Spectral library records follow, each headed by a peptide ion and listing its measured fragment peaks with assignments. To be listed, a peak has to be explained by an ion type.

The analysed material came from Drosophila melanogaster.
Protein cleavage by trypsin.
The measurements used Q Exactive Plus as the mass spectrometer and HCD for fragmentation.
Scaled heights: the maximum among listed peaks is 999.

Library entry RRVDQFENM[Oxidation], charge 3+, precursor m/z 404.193
moz = 84.045 abundance = 399 label = imm(E-H2O),
moz = 88.040 abundance = 153 label = imm(D),
moz = 102.056 abundance = 413 label = imm(E),
moz = 120.081 abundance = 330 label = imm(F),
moz = 166.054 abundance = 440 label = y1,
moz = 264.156 abundance = 881 label = b4²⁺,
moz = 328.185 abundance = 367 label = b5²⁺,
moz = 393.207 abundance = 155 label = b6-NH3²⁺,
moz = 401.720 abundance = 670 label = b6²⁺,
moz = 466.241 abundance = 999 label = b7²⁺,
moz = 514.749 abundance = 270 label = b8-NH3²⁺,
moz = 523.263 abundance = 842 label = b8²⁺,
moz = 527.306 abundance = 165 label = b4
Conf.: very strong